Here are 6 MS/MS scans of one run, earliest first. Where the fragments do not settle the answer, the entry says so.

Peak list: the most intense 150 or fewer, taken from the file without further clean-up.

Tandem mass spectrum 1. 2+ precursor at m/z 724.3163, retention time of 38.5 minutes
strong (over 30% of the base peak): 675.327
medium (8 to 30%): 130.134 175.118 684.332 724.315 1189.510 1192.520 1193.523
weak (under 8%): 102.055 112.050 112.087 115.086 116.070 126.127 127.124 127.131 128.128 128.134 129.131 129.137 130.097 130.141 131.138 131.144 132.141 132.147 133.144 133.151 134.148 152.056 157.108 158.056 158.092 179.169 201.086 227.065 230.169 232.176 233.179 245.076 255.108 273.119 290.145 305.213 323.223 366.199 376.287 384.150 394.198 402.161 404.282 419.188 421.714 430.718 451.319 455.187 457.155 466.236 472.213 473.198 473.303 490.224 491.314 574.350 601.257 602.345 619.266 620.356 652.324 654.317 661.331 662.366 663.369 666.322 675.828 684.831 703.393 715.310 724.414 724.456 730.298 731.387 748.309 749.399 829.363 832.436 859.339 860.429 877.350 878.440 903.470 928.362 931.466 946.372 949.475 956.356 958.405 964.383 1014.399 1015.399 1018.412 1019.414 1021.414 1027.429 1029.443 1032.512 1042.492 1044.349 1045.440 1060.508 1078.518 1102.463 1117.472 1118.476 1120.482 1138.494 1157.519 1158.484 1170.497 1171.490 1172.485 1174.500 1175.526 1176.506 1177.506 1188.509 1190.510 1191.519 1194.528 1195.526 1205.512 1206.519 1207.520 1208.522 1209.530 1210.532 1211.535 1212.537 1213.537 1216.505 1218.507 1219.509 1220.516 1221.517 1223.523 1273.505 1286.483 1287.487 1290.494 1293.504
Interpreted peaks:
prec-H3PO4²⁺: 675.327
prec²⁺: 724.315
y1: 175.118
reporter ion: 130.134
reporter ion: 132.141
reporter ion: 129.137
reporter ion: 132.147
reporter ion: 127.131
y2: 290.145
reporter ion: 130.141
y4: 490.224
b8-H3PO4: 1175.526
reporter ion: 127.124
reporter ion: 131.138
reporter ion: 134.148
reporter ion: 133.144
b5-H3PO4: 860.429
b7-H3PO4: 1060.508
y8-H3PO4: 946.372
reporter ion: 129.131
b1: 404.282
y5: 619.266
b4-H3PO4: 731.387
b2-H3PO4: 473.303
y7: 877.350
y6: 748.309
reporter ion: 131.144
b6-H3PO4: 931.466
reporter ion: 126.127
intact tag: 305.213
prec-H3PO4²⁺ 13C: 675.828
reporter ion: 128.128
a1: 376.287
b3-H3PO4: 602.345
y2-NH3: 273.119
reporter ion: 128.134
reporter ion: 133.151
imm R-NH3: 112.087
prec-H2O²⁺: 715.310
imm E: 102.055
y5-H2O: 601.257
y1-NH3: 158.092
b5: 958.405
y3: 419.188
y6-H2O: 730.298
b4: 829.363
y7-H2O: 859.339
y4-NH3: 473.198
b8: 1273.505
b7: 1158.484
int ED-H2O: 227.065
y3-NH3: 402.161
int EA: 201.086
y8: 1044.349
b6: 1029.443
y4-H2O: 472.213
y1-H2O: 157.108
int ED: 245.076
Candidate sequences:
  [+304.2071]-VS[+79.9663]EEEAEDR [secure]
Calculated monoisotopic mass: 1446.6200 Da | Precursor mass error: -1.4 ppm | Precursor neutral mass: 1446.618 Da | Residues the ladder does not order: none

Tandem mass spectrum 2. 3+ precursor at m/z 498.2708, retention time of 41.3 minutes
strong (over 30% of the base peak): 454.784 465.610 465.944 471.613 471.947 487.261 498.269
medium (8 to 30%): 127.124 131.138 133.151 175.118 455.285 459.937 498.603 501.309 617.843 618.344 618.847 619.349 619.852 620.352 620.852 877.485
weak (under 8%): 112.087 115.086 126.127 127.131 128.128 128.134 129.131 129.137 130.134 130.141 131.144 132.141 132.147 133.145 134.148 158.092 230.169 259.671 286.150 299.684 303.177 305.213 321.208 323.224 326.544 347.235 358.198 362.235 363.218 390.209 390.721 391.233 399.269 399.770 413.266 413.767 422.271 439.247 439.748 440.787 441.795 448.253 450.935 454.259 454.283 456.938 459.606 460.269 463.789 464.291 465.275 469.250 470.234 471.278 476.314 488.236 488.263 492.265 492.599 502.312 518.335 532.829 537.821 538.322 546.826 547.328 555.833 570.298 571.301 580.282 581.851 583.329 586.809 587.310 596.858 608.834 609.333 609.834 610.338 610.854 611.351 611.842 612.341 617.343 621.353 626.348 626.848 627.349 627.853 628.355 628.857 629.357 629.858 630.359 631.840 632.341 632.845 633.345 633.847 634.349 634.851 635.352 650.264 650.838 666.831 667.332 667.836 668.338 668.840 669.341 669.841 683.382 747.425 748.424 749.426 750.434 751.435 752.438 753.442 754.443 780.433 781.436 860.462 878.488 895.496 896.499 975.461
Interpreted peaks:
prec-H3PO4³⁺: 465.610
prec-H3PO4³⁺ 13C: 465.944
b6-H3PO4²⁺: 454.784
y4: 487.261
prec³⁺: 498.269
prec³⁺ 13C: 498.603
b6-H3PO4²⁺ 13C: 455.285
reporter ion: 133.151
y8-H3PO4: 877.485
y1: 175.118
reporter ion: 131.138
reporter ion: 127.124
b2-NH3: 501.309
y4 13C: 488.263
reporter ion: 128.134
reporter ion: 130.141
y5-H3PO4: 570.298
reporter ion: 130.134
reporter ion: 127.131
reporter ion: 129.131
b3-NH3²⁺: 299.684
reporter ion: 132.141
reporter ion: 129.137
b2²⁺: 259.671
reporter ion: 126.127
reporter ion: 134.148
reporter ion: 131.144
reporter ion: 128.128
reporter ion: 132.147
y8-H3PO4²⁺: 439.247
b5²⁺: 413.266
prec-H2O³⁺: 492.265
y8-H3PO4 13C: 878.488
y4-NH3: 470.234
y4-H2O: 469.250
prec-H2O³⁺ 13C: 492.599
y7-H3PO4: 780.433
b9-H3PO4²⁺: 610.854
reporter ion: 133.145
b8-H3PO4²⁺: 546.826
b8-H2O²⁺: 586.809
b9-H3PO4²⁺ 13C: 611.351
b2: 518.335
imm R-NH3: 112.087
y6-H3PO4: 683.382
y2: 303.177
y1-NH3: 158.092
y5-H2O: 650.264
y7-H3PO4 13C: 781.436
y8-H3PO4²⁺ 13C: 439.748
y5-H3PO4 13C: 571.301
y2-NH3: 286.150
intact tag: 305.213
b8-H3PO4²⁺ 13C: 547.328
b9-H2O²⁺: 650.838
b8-H2O²⁺ 13C: 587.310
y7-H3PO4²⁺: 390.721
y3: 390.209
y8: 975.461
b5²⁺ 13C: 413.767
y8²⁺: 488.236
b1: 362.235
b2-NH3 13C: 502.312
Candidate sequences:
  [+304.2071]-GRPPLT[+79.9663]PSQR [secure]
Calculated monoisotopic mass: 1491.7884 Da | Precursor mass error: +1.5 ppm | Precursor neutral mass: 1491.791 Da | Residues the ladder does not order: P3-L5

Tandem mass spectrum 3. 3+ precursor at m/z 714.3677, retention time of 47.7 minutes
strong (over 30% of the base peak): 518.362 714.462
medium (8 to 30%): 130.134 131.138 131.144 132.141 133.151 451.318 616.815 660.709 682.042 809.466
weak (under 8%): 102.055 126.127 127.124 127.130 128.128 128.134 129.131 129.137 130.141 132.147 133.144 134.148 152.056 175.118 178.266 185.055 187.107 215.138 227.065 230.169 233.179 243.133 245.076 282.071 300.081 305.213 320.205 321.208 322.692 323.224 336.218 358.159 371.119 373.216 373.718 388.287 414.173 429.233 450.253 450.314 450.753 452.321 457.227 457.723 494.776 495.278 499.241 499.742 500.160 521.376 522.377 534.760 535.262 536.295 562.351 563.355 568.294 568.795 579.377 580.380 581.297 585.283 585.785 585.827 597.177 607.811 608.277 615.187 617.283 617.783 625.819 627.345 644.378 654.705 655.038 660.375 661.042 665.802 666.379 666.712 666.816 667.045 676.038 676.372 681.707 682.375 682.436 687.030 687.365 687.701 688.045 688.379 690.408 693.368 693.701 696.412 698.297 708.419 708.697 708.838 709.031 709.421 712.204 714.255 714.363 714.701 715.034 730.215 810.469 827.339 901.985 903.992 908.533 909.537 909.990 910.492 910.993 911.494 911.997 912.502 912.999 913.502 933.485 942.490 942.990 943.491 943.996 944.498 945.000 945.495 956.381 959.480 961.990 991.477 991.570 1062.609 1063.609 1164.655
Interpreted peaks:
reporter ion: 132.141
reporter ion: 133.151
y1: 451.318
y4: 809.466
reporter ion: 131.138
reporter ion: 130.134
reporter ion: 131.144
reporter ion: 127.124
reporter ion: 128.134
y2: 579.377
y3: 708.419
reporter ion: 127.130
reporter ion: 130.141
reporter ion: 129.131
reporter ion: 134.148
reporter ion: 129.137
reporter ion: 126.127
reporter ion: 133.144
reporter ion: 132.147
y4 13C: 810.469
b6-H2O²⁺: 499.241
reporter ion: 128.128
intact tag: 305.213
b3-H3PO4²⁺: 322.692
b6-H2O²⁺ 13C: 499.742
prec-H3PO4³⁺: 681.707
y5: 908.533
b4-H3PO4²⁺: 373.216
b8²⁺: 617.283
y2-NH3: 562.351
prec-NH3³⁺ 13C: 709.031
prec-NH3³⁺: 708.697
b8²⁺ 13C: 617.783
y1 13C: 452.321
b7-H2O²⁺: 534.760
prec³⁺: 714.363
y2 13C: 580.380
b7-H2O²⁺ 13C: 535.262
b3-H3PO4: 644.378
b8-H3PO4²⁺: 568.294
imm E: 102.055
y3-H2O: 690.408
b8-H3PO4²⁺ 13C: 568.795
y6-CH4SO: 991.570
b5²⁺: 457.723
b7-H3PO4²⁺: 494.776
b9²⁺: 666.816
b4-H3PO4²⁺ 13C: 373.718
y7-CH4SO: 1062.609
y2-NH3 13C: 563.355
y7-CH4SO 13C: 1063.609
b7-H3PO4²⁺ 13C: 495.278
y5 13C: 909.537
b8-H2O²⁺: 608.277
Candidate sequences:
  [+304.2071]-RNS[+79.9663]TATAM[+15.9949]VTEQK[+304.2071] [probable]
Calculated monoisotopic mass: 2140.0845 Da | Precursor mass error: -1.5 ppm | Precursor neutral mass: 2140.081 Da | Residues the ladder does not order: R1-A5, T6-M8

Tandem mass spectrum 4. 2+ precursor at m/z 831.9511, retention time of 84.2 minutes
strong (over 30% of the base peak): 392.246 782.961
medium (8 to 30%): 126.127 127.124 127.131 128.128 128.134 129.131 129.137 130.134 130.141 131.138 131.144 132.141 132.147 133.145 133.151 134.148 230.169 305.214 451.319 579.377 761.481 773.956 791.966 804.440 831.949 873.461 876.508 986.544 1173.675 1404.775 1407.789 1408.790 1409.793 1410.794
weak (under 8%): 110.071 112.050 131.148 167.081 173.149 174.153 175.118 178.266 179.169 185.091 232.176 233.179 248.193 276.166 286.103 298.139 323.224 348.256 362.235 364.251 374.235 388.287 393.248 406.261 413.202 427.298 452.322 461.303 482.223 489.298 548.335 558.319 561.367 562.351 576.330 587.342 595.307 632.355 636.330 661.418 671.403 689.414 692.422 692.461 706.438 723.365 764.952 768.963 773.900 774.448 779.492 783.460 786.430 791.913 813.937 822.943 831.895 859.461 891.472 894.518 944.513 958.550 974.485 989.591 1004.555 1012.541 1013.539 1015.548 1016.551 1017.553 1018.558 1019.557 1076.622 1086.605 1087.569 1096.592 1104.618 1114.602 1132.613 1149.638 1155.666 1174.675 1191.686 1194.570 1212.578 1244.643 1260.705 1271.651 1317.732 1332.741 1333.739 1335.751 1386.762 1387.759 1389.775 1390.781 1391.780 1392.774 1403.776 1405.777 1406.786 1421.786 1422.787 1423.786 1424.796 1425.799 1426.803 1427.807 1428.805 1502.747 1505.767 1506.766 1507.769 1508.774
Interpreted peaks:
prec-H3PO4²⁺: 782.961
b1: 392.246
reporter ion: 130.134
y8-H3PO4: 1173.675
reporter ion: 127.131
reporter ion: 131.138
reporter ion: 129.137
reporter ion: 132.141
prec²⁺: 831.949
reporter ion: 132.147
reporter ion: 127.124
y1: 451.319
reporter ion: 134.148
reporter ion: 133.151
reporter ion: 128.134
reporter ion: 131.144
reporter ion: 126.127
reporter ion: 129.131
reporter ion: 130.141
b5: 804.440
reporter ion: 128.128
y2: 579.377
y5-H3PO4: 876.508
y4-H3PO4: 761.481
intact tag: 305.214
b6-H3PO4: 873.461
reporter ion: 133.145
b7-H3PO4: 986.544
y3: 692.461
b8-H3PO4: 1114.602
b4: 689.414
b3: 576.330
a1: 364.251
prec-H2O²⁺: 822.943
y8: 1271.651
y8-H3PO4²⁺: 587.342
a4: 661.418
y6-H3PO4: 989.591
y2-NH3: 562.351
y4: 859.461
y7-H3PO4: 1076.622
int PSID: 413.202
y2-H2O: 561.367
b4-H2O: 671.403
b5-H2O: 786.430
b8: 1212.578
y8²⁺: 636.330
prec-H3PO4²⁺ 13C: 783.460
a2: 461.303
y1 13C: 452.322
a3: 548.335
int PS: 185.091
int PS-H2O: 167.081
y5: 974.485
y6: 1087.569
b2: 489.298
b8-H2O: 1194.570
y8-H3PO4 13C: 1174.675
b1 13C: 393.248
b3-H2O: 558.319
reporter ion: 131.148
Candidate sequences:
  [+304.2071]-SPSIDS[+79.9663]IQK[+304.2071] [secure]
Calculated monoisotopic mass: 1661.8886 Da | Precursor mass error: -0.6 ppm | Precursor neutral mass: 1661.888 Da | Residues the ladder does not order: none

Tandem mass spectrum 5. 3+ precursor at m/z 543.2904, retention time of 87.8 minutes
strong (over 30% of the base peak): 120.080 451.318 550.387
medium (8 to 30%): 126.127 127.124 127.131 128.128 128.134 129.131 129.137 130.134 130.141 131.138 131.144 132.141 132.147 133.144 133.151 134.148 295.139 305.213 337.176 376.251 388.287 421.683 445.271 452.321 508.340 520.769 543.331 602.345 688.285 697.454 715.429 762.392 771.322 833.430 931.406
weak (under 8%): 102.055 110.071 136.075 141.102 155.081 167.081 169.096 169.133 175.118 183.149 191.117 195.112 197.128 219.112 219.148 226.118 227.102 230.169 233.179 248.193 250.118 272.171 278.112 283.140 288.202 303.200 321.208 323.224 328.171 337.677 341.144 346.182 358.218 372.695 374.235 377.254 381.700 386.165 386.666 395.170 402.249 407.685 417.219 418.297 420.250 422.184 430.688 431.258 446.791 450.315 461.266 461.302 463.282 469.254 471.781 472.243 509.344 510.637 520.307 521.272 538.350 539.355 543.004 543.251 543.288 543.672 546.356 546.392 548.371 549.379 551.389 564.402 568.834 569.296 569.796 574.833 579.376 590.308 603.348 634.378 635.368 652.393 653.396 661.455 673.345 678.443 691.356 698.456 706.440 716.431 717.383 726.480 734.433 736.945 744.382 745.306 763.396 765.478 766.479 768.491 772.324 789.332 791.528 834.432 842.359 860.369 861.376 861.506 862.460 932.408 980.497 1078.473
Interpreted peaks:
y1: 451.318
y2: 550.387
imm F: 120.080
b4-H2O: 771.322
b6: 931.406
reporter ion: 132.141
reporter ion: 127.131
b6-H3PO4: 833.430
y3: 697.454
reporter ion: 127.124
reporter ion: 131.138
reporter ion: 126.127
reporter ion: 133.151
reporter ion: 128.134
reporter ion: 128.128
reporter ion: 129.137
intact tag: 305.213
reporter ion: 130.141
reporter ion: 134.148
reporter ion: 132.147
reporter ion: 130.134
y1 13C: 452.321
reporter ion: 131.144
reporter ion: 129.131
b5-H3PO4: 762.392
b3: 688.285
reporter ion: 133.144
y2 13C: 551.389
y4: 768.491
b5-H2O: 842.359
b3-H3PO4: 590.308
b5: 860.369
b7-H3PO4: 980.497
prec³⁺: 543.288
b4: 789.332
b6 13C: 932.408
b6-H3PO4 13C: 834.432
b4-H2O 13C: 772.324
b2-H3PO4: 461.266
b4-H3PO4: 691.356
y3 13C: 698.456
int AF-CO: 191.117
b7: 1078.473
int AF: 219.112
b5-H3PO4 13C: 763.396
imm E: 102.055
b5 13C: 861.376
Candidate sequences:
  [+304.2071]-S[+79.9663]SETAAFVK[+304.2071] [favoured]
  [+304.2071]-SS[+79.9663]ETAAFVK[+304.2071] [outside chance]
These differ only in where the modification sits.
Precursor neutral mass: 1626.849 Da

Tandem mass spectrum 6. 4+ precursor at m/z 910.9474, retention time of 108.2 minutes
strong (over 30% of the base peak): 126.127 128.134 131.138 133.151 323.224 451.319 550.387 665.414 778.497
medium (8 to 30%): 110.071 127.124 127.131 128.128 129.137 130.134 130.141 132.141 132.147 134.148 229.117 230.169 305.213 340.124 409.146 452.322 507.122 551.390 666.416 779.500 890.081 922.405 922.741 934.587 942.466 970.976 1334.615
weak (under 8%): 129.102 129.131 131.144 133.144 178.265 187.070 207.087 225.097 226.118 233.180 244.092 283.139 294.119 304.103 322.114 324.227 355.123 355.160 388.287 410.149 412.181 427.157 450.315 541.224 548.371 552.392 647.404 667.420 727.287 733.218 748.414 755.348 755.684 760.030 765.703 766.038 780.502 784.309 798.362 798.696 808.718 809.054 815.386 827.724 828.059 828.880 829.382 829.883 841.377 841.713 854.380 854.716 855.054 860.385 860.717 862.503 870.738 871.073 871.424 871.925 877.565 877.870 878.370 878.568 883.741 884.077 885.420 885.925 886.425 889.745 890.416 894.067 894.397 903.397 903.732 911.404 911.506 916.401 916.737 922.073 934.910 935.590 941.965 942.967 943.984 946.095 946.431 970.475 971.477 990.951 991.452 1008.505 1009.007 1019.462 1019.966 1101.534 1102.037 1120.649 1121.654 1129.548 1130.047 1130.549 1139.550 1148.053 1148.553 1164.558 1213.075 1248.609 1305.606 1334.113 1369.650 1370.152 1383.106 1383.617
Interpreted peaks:
y1: 451.319
y3: 665.414
reporter ion: 133.151
y4: 778.497
y2: 550.387
reporter ion: 128.134
reporter ion: 131.138
reporter ion: 126.127
reporter ion: 134.148
y4 13C: 779.500
y3 13C: 666.416
reporter ion: 128.128
y1 13C: 452.322
y2 13C: 551.390
reporter ion: 129.137
imm H: 110.071
reporter ion: 130.141
reporter ion: 132.147
reporter ion: 132.141
reporter ion: 130.134
intact tag: 305.213
reporter ion: 127.124
y6: 934.587
reporter ion: 127.131
int LD: 229.117
b13-H3PO4²⁺ 13C: 829.382
y6 13C: 935.590
b15²⁺ 13C: 991.452
b13-H3PO4²⁺: 828.880
int EG: 187.070
y8: 1120.649
b14-H3PO4²⁺ 13C: 885.925
int PQ: 226.118
reporter ion: 133.144
b13²⁺ 13C: 878.370
y4 13C2: 780.502
int GEG: 244.092
int GPQE: 412.181
int SH-H2O: 207.087
int PQEEG: 541.224
b16²⁺ 13C: 1019.966
int PQE: 355.160
reporter ion: 131.144
reporter ion: 129.131
b14-H3PO4²⁺ 13C2: 886.425
b14-H3PO4²⁺: 885.420
b15-H3PO4²⁺: 941.965
y8 13C: 1121.654
y3 13C2: 667.420
b23³⁺: 922.073
y5: 877.565
int SH: 225.097
b13²⁺: 877.870
y3-H2O: 647.404
b16-H3PO4²⁺: 970.475
b16²⁺: 1019.462
y5 13C: 878.568
int GPQ: 283.139
b13-H3PO4²⁺ 13C2: 829.883
b15²⁺: 990.951
y2 13C2: 552.392
Candidate sequences:
  [+304.2071]-DSHS[+79.9663]PEGSTATYHLLGPQEEGEGVLDVK[+304.2071] [favoured]
  [+304.2071]-DSHSPEGS[+79.9663]TATYHLLGPQEEGEGVLDVK[+304.2071] [outside chance]
  [+304.2071]-DS[+79.9663]HSPEGSTATYHLLGPQEEGEGVLDVK[+304.2071] [outside chance]
  [+304.2071]-DSHSPEGSTAT[+79.9663]YHLLGPQEEGEGVLDVK[+304.2071] [outside chance]
These differ only in where the modification sits.
Precursor neutral mass: 3639.760 Da

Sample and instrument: TMT-labelled peptides enriched for phosphopeptides (pS/pT/pY), fractionated, analysed by LC-MS with a 180 min gradient. The proteins underwent trypsin digestion. MS/MS fragmentation: HCD.